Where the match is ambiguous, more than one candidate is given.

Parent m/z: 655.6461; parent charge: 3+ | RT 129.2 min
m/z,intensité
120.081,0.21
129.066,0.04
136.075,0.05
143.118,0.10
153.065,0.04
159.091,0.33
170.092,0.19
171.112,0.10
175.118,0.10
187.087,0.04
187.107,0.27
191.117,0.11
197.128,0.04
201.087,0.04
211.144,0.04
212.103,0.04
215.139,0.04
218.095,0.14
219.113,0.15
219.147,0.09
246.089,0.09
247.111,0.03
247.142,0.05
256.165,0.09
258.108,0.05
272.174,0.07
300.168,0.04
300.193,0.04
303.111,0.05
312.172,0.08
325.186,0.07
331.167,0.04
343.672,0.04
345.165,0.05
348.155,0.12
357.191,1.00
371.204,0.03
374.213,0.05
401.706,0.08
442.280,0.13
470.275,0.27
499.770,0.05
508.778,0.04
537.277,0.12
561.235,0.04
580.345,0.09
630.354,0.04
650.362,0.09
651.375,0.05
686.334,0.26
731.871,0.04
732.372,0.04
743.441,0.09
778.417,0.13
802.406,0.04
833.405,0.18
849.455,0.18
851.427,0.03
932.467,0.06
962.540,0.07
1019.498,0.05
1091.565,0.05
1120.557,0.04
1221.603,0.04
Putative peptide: NMGAEIGATTSVFPYNHR
Reliability: 99%
Mods: none
Molecular formula: C85H129N25O27S
Matched intensity: 24%
Bond coverage: 11 of 17
Protein: Aconitate hydratase, mitochondrial (ACO2, Q99798)
Residues: 285-302
Neutral mass: 1963.916 Da
Order taken from the database: N1-M2, A4-E5, I6-A8, P14-N16
Fragment matches: 175.118 -> y1; 312.172 -> y2; 686.334 -> y5; 343.672 -> y5(2+); 833.405 -> y6; 932.467 -> y7; 1019.498 -> y8; 1120.557 -> y9; 1221.603 -> y10; 731.871 -> y13(2+); 246.089 -> b2; 303.111 -> b3; 851.427 -> y16-18(2+); 218.095 -> a2; 258.108 -> int(GAE); 120.081 -> immonium F; 136.075 -> immonium Y; 732.372 -> y13(2+)+i

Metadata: Taxonomy: Homo sapiens. Sample details: material: colorectal tissue, microdissected cells (FFPE); clinical group: normal mucosa. The peptide ions were fragmented by HCD.